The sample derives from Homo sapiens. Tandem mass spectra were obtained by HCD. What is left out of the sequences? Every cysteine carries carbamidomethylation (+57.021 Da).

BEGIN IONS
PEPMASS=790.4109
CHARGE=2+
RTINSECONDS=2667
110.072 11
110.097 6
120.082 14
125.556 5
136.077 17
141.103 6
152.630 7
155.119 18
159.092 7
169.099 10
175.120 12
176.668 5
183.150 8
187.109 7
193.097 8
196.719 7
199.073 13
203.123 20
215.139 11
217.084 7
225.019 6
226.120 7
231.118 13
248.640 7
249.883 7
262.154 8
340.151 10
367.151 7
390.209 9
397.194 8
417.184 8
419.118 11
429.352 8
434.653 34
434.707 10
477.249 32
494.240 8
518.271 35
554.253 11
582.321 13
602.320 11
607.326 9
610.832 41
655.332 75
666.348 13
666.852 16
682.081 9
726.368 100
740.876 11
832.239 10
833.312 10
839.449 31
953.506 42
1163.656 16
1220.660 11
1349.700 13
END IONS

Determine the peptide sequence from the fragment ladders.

Precursor (2+) at m/z 790.4109: neutral mass 1578.807 Da.

y series, C-terminal residue first, counted from water plus a proton (19.018):
y1 175.120: +156.102 = R
y2 262.154: +87.034 = S
y3 390.209: +128.055 = Q
y4 518.271: +128.062 = Q
y5 655.332: +137.061 = H
y6 726.368: +71.036 = A
y7 839.449: +113.081 = L/I
y8 953.506: +114.057 = N
y 1220.660: +267.154 = a gap, left open
y 1349.700: +129.040 = E
The whole peptide (MH+) lies 230.11 above the last y ion, matching a gap (could be M + V, in either order)

With a proton (1.007) as the starting point, the b ladder from the N-terminus reads:
b2 231.118: +230.111 = a gap (could be M + V, in either order)
b 417.184: +186.066 = a gap (could be W, or A + D, or E + G, in either order)

From b 417.184, y 1220.660 and the neutral mass: 57.02 = G
From b 417.184, y 953.506 and the neutral mass: 210.13 = a gap (could be L/I + P, in either order)

Putting the steps together: (230.111 Da)EG(210.13 Da)NLAHQQSR. This is not a full sequence. Leu and Ile weigh the same, so both are written L.

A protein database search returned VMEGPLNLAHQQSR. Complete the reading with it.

- VM: calculated 230.109, observed 230.111
- PL: calculated 210.137, observed 210.13
Peptide mass: 1578.794 Da (calculated).

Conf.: 99%
Fragment annotation: 110.072 is imm. H, 175.120 is y1, 203.123 is a2, 231.118 is b2, 262.154 is y2, 390.209 is y3, 417.184 is b4, 477.249 is y8 2+, 518.271 is y4, 582.321 is y10 2+, 602.320 is y11-NH3 2+, 610.832 is y11 2+, 655.332 is y5, 666.348 is y12-H2O 2+, 666.852 is y12-H2O 2+ iso1, 726.368 is y6, 740.876 is y13 2+, 839.449 is y7, 953.506 is y8, 1220.660 is y11, 1349.700 is y12